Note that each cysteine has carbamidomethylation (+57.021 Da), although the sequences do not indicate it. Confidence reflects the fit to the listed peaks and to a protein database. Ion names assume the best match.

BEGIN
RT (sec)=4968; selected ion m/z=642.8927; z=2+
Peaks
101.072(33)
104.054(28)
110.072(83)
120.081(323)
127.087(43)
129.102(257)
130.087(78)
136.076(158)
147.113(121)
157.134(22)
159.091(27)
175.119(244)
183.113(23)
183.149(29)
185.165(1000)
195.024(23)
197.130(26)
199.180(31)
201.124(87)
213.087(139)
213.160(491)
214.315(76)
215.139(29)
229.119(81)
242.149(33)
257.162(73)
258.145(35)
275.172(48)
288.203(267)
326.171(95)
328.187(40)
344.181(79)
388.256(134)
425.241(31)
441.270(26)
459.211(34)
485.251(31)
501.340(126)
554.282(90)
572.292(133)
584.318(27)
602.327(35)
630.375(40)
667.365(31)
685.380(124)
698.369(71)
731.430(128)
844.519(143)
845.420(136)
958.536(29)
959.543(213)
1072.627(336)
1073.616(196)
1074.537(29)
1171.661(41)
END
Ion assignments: 147.113 (y1 +K), 275.172 (y2 +Q), 388.256 (y3 +L), 501.340 (y4 +L), 731.430 (y6 +TE), 844.519 (y7 +L), 959.543 (y8 +D), 1072.627 (y9 +L), 213.160 (b2 +IV), 441.270 (b4 +LD), 129.102 (y1-H2O), 130.087 (y1-NH3), 257.162 (y2-H2O), 258.145 (y2-NH3), 185.165 (a2), 197.130 (internal LT-H2O), 201.124 (internal LD-CO), 215.139 (internal LT), 229.119 (internal LD), 242.149 (internal LQ), 326.171 (internal LTE-H2O), 328.187 (internal VLD), 344.181 (internal LTE), 459.211 (internal DLTE), 101.072 (imm. Q)
Peptide: IVLDLTELLQK
Certainty: 0.99
Elemental formula: C59H105N13O18
Calculated monoisotopic mass: 1283.7701 Da
Explained intensity: 59%
Protein match: Serine/threonine-protein kinase 11-interacting protein (DPMN_056836, A0A9D4CV64)
Protein positions: 6-16
Observed mass: 1283.771 Da

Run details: The biological source of the sample is Dreissena polymorpha. The proteins underwent trypsin digestion. Instrument | Q Exactive.